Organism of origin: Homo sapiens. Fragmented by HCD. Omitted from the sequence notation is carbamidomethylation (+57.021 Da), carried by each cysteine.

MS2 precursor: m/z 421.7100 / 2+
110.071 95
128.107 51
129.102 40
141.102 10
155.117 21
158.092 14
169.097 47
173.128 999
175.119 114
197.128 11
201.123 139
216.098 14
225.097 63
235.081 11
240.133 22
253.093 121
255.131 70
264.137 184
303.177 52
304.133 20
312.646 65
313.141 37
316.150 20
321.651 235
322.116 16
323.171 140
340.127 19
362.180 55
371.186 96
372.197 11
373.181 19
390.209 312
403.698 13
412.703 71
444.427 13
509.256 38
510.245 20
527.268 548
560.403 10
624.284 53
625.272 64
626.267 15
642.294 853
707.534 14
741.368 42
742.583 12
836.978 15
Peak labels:
110.07: imm(H)
158.09: y1-NH3
173.13: a2
175.12: y1
201.12: b2
216.10: internal SQ
225.10: internal HS
253.09: internal DH
255.13: y4-H2O(2+)
264.14: y4(2+)
303.18: y2
312.65: y5-H2O(2+)
313.14: y5-NH3(2+)
316.15: b3
321.65: y5(2+)
322.12: internal DHS-H2O
340.13: internal DHS
362.18: y6-H2O(2+)
371.19: y6(2+)
372.20: y3-H2O
373.18: y3-NH3
390.21: y3
412.70: parent-H2O(2+)
509.26: y4-H2O
510.25: y4-NH3
527.27: y4
624.28: y5-H2O
625.27: y5-NH3
642.29: y5
741.37: y6
Interpretation: TVDHSQR, probability 0.99
Protein: CCR4-NOT transcription complex subunit 7 (CNOT7, Q9UIV1) | Residues: 5-11 | Neutral mass: 841.405 Da | Residues the ladder does not order: none